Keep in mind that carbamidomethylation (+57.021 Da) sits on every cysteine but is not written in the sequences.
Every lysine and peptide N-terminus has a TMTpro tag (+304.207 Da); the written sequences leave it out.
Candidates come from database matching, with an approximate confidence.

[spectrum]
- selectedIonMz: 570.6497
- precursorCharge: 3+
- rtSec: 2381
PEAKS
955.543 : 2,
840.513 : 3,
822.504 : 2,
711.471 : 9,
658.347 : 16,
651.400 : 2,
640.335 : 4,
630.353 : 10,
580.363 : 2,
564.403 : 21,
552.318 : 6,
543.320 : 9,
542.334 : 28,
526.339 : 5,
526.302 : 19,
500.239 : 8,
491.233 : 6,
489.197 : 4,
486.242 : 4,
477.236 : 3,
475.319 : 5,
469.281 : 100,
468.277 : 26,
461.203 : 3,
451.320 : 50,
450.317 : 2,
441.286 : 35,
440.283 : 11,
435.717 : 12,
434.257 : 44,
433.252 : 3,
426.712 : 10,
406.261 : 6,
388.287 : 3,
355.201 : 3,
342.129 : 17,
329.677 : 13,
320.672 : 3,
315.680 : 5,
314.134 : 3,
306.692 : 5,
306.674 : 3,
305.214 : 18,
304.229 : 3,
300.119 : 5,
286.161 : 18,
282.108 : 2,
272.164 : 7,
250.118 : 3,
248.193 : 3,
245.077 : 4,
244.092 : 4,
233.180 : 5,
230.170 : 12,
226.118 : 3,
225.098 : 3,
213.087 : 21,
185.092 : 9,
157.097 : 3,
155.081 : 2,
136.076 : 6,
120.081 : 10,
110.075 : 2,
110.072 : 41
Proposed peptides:
#1 EHSPDEFIK (99%)
Modifications: only the fixed ones
Calculated monoisotopic mass: 1708.9281 Da
Mass error: -0.5 ppm
Intensity explained: 54%
Bond coverage: 8 of 8
Protein match: N-myc-interactor (NMI, Q13287)
Species: Homo sapiens
Fragment matches:
- y1, 451.320
- y2, 564.403
- y3, 711.471
- y4, 840.513
- y5, 955.543
- b1, 434.257
- b2^2, 286.161
- b3, 658.347
- b3^2, 329.677
- b5^2, 435.717
- b6^2, 500.239
- y4-H2O, 822.504
- b3-H2O, 640.335
- b3-H2O^2, 320.672
- b5-H2O^2, 426.712
- b6-H2O^2, 491.233
- a1, 406.261
- a2, 543.320
- a3, 630.353
- int. SP-CO, 157.097
- int. SP, 185.092
- int. PD, 213.087
- int. HS, 225.098
- int. DE, 245.077
- int. SPD-H2O, 282.108
- int. SPD, 300.119
- int. PDE, 342.129
- int. PDEF, 489.197
- immonium H, 110.072
- immonium F, 120.081
- tag ion, 305.214

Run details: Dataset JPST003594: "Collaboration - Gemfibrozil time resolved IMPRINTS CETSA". Organism(s): Homo sapiens. The sample: strain: PC3; fraction: 5. Digestion was done with trypsin. Mass spectrometer Q Exactive, fragmentation HCD.